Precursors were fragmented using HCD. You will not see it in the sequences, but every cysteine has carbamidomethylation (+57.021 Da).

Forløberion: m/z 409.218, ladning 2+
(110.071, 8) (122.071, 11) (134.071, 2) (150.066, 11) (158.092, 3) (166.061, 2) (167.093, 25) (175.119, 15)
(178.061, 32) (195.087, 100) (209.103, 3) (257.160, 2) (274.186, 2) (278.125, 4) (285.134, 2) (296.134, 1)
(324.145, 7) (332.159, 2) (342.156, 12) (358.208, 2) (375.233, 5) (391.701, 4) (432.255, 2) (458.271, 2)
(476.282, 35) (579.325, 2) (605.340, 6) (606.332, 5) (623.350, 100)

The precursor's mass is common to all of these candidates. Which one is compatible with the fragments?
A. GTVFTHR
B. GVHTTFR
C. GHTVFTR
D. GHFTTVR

Result: D, GHFTTVR. The b and y ions that match come to 1 for A, 1 for B, 4 for C and 7 for D.

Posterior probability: 99%
Fragment annotation: [(110.071, "Imm-H"), (158.092, "y1-NH3+"), (167.093, "a2+"), (175.119, "y1+"), (195.087, "b2+"), (257.160, "y2-NH3+"), (274.186, "y2+"), (285.134, "int(HF)"), (324.145, "b3-H2O+"), (342.156, "b3+"), (358.208, "y3-NH3+"), (375.233, "y3+"), (458.271, "y4-H2O+"), (476.282, "y4+"), (605.340, "y5-H2O+"), (623.350, "y5+")]